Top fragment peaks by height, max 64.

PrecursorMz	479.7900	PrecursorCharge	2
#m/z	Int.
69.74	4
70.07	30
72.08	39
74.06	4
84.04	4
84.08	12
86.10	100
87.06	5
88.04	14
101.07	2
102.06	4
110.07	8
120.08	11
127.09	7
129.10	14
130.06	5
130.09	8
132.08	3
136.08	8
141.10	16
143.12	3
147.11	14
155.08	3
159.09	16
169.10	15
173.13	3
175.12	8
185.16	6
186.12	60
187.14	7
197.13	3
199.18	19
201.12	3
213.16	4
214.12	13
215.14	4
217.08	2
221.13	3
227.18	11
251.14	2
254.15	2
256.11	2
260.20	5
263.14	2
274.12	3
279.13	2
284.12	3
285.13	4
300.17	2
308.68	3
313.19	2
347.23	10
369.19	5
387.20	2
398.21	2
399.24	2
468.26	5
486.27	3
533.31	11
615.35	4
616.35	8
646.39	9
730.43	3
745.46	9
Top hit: NVVIWSIK
Match confidence: 0.99
PTMs: none
Calculated monoisotopic mass: 957.5648 Da
Error: +0.7 ppm
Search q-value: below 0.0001
Taxon: Homo sapiens
Precursor neutral mass: 957.565 Da
Marked peaks:
72.08: imm(V)
84.08: imm(K-NH3)
86.10: imm(L/I)
87.06: a1
129.10: y1-H2O
130.09: y1-NH3
147.11: y1
159.09: imm(W)
173.13: internal-SI-CO
185.16: internal-VI-CO
186.12: a2
201.12: internal-SI
213.16: internal-VI
214.12: b2
256.11: internal-WS-H2O
260.20: y2
274.12: internal-WS
300.17: internal-IW
313.19: b3
347.23: y3
369.19: internal-IWS-H2O
387.20: internal-IWS
399.24: internal-VIW
486.27: internal-VIWS
533.31: y4
646.39: y5
745.46: y6

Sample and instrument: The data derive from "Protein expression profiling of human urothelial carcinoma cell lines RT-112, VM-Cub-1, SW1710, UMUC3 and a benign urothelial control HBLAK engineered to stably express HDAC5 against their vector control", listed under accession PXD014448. Organism of origin: Homo sapiens. Sample conditions: strain: RT-112; material: cultured cells; genotype: HDAC5 overexpression (lentiviral); health: urothelial carcinoma; medium: DMEM GlutaMAX with 10% fetal calf serum. The protease used was trypsin. Data were collected with HCD fragmentation on Q Exactive.